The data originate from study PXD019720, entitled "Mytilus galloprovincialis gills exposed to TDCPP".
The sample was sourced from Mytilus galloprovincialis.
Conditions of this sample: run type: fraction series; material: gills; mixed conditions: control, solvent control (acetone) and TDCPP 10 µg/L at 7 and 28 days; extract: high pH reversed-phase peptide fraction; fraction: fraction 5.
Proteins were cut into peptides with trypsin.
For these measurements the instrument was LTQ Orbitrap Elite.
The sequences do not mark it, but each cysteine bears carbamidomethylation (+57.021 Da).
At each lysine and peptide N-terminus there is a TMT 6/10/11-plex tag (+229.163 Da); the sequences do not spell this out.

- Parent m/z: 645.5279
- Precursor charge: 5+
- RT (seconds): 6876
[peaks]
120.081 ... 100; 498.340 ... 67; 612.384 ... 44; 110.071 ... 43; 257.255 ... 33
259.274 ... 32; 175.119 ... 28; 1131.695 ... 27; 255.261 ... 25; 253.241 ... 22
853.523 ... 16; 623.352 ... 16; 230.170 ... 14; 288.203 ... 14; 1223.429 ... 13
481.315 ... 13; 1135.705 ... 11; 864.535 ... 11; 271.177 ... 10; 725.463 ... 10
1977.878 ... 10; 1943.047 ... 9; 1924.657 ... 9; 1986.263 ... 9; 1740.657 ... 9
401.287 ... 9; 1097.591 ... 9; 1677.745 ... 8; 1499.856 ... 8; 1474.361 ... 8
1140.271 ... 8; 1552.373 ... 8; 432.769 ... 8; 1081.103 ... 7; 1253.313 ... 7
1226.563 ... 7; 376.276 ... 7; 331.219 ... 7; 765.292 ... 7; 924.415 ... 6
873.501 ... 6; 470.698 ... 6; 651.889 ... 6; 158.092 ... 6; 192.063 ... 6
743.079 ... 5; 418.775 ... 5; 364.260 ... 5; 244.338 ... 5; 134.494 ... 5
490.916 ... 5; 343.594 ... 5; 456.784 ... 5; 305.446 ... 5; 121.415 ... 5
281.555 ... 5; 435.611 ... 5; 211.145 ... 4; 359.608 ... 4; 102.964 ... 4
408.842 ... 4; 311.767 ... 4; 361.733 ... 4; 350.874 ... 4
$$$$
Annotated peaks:
y1 175.119
y2 288.203
y3 401.287
y4 498.340
y5 612.384
y6 725.463
y7 853.523
y9 1097.591
y12+++ 490.916
b3 864.535
b3++ 432.769
y1-NH3 158.092
y2-NH3 271.177
y4-NH3 481.315
b6-NH3++ 623.352
int(PL) 211.145
imm(H) 110.071
imm(F) 120.081
whole tag 230.170
First choice: KYNHFNDGGDFGCREDQINPLLR
Probability correct: 0.90
Formula: C135[13C]8H217N39[15N]2O42S
Calculated mass: 3222.6035 Da
Mass error: -0.1 ppm
Explained intensity: 52%
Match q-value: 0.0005
Precursor neutral mass: 3222.603 Da
Order not shown by the fragments: K1-N3, H4-F11, G12-R14, E15-D16